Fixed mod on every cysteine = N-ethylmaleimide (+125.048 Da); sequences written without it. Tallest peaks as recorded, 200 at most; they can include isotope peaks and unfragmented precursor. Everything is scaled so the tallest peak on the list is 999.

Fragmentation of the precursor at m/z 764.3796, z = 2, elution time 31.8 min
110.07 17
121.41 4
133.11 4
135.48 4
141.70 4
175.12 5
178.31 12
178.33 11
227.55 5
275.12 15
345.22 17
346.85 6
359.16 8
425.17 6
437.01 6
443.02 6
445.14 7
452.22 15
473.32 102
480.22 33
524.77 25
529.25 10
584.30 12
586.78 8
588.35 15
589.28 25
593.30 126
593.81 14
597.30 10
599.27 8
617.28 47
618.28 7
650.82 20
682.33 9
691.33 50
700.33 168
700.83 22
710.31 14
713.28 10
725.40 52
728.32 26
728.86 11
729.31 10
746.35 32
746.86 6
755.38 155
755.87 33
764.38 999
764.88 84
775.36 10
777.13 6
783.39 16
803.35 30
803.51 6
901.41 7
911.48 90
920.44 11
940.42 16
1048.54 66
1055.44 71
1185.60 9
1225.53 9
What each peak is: 473.32 [y4], 588.35 [y5 +D], 725.40 [y6 +H], 911.48 [y7 +W], 1048.54 [y8 +H], 524.77 [y8 2+], 1185.60 [y9 +H], 593.30 [y9 2+], 650.82 [y10 2+ +D], 728.86 [y12 2+ +GV], 480.22 [b5], 617.28 [b6 +H], 803.35 [b7 +W], 940.42 [b8 +H], 1055.44 [b9 +D], 691.33 [b12 2+ +GIR], 584.30 [y9-H2O 2+], 599.27 [b6-H2O], 682.33 [b12-H2O 2+], 452.22 [a5], 589.28 [a6], 755.38 [prec-H2O 2+], 764.38 [prec 2+], 275.12 [int(HH)], 110.07 [imm H], 593.81 [y9 2+ iso1], 618.28 [b6 iso1], 764.88 [prec 2+ iso1]
First choice: AGVDHHWHDGIRK, probability 0.99
Mods: none
Formula: C67H98N24O18
Mass error: -2.9 ppm
Explained intensity: 80%
Backbone bonds with an ion: 9 of 12
Order not shown by the fragments: G2-V3, G10-R12

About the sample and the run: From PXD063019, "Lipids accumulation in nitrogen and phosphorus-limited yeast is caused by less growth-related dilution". Species in the dataset: Yarrowia lipolytica and Rhodotorula toruloides. Recorded for this sample: strain: IFO0880; material: cells; method: label-free data-dependent acquisition, Orbitrap Fusion Lumos. Protease: trypsin. These are HCD spectra.